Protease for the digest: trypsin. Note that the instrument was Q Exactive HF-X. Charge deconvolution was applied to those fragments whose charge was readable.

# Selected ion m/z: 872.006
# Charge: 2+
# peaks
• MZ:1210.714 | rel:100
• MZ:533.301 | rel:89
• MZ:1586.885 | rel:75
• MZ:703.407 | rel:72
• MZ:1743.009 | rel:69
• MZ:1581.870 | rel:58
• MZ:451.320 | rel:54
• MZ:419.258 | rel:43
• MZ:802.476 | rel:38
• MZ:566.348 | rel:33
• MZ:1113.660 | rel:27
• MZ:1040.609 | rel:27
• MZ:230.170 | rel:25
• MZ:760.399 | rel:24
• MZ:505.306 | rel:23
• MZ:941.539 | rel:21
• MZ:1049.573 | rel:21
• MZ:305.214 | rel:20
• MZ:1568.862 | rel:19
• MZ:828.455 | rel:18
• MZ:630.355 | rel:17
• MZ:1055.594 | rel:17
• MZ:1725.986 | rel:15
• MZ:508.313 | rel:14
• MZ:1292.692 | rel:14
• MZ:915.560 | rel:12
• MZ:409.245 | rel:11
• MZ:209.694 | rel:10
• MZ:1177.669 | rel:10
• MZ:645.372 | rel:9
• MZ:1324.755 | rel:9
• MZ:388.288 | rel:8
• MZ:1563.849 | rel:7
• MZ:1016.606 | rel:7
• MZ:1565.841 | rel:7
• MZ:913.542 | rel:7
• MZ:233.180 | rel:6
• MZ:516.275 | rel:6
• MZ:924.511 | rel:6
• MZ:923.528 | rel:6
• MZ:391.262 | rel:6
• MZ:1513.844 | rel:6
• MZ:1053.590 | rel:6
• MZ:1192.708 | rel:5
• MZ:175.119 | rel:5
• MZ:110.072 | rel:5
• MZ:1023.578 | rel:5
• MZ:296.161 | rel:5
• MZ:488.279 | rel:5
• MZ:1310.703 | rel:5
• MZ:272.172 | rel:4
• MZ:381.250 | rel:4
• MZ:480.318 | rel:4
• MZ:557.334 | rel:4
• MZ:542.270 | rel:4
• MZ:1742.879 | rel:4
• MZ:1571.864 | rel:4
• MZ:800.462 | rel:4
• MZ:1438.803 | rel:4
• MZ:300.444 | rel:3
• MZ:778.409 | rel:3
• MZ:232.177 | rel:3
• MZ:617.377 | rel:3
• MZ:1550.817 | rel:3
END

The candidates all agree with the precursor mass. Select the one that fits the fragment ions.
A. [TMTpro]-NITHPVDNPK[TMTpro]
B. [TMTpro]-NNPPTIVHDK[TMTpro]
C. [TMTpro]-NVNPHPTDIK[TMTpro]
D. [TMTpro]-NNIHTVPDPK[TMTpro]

B, which is [TMTpro]-NNPPTIVHDK[TMTpro]. Matches (b and y ions) = 4 for A, 18 for B, 4 for C and 6 for D.

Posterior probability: 99%
Interpreted peaks:
1210.714,y8
533.301,b2
703.407,y3
1743.009,parent
451.320,y1
419.258,b1
802.476,y4
566.348,y2
1113.660,y7
1040.609,b7
505.306,a2
941.539,b6
305.214,cleaved tag
828.455,b5
630.355,b3
508.313,internal PPTIV
1292.692,b9
915.560,y5
409.245,internal PPTI
1177.669,b8
645.372,internal PPTIVH
1324.755,y9
1016.606,y6
913.542,a6
516.275,b2-NH3
924.511,b6-NH3
923.528,b6-H2O
391.262,a1
1192.708,y8-H2O
110.072,immonium H
1023.578,b7-NH3
296.161,internal PPT
557.334,y7++
800.462,a5